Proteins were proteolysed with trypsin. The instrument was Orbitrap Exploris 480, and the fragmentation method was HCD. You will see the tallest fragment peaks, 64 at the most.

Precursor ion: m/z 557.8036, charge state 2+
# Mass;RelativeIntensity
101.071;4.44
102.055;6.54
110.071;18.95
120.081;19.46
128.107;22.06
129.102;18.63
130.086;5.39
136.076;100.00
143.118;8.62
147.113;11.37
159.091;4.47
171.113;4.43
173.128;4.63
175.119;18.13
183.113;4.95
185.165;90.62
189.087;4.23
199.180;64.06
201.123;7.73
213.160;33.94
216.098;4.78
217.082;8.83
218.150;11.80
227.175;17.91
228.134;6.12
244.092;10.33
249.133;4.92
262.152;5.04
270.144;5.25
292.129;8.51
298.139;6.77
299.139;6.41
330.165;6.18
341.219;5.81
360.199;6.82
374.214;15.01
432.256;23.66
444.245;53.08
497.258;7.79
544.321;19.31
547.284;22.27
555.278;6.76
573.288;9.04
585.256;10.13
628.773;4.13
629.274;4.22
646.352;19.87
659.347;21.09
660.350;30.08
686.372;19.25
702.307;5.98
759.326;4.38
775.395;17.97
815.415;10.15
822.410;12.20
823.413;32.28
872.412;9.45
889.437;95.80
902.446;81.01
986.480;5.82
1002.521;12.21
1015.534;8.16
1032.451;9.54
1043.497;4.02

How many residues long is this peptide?
10 amino acid residues.

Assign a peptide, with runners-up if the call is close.
VLSELEPEAK 99%

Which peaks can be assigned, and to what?
102.055 is Imm-E, 129.102 is y1-H2O, 130.086 is y1-NH3, 147.113 is y1, 185.165 is a2, 201.123 is y2-NH3, 213.160 is b2, 218.150 is y2, 298.139 is int PEA, 330.165 is y3-NH3, 444.245 is y4, 555.278 is y5-H2O, 573.288 is y5, 686.372 is y6, 815.415 is y7, 902.446 is y8, 1015.534 is y9
Apparently also in the isolation window: AGYYDGIGAAR (2+, m/z 557.27): 175.119 is y1, 292.129 is b3, 374.214 is y4, 544.321 is y6, 659.347 is y7, 822.410 is y8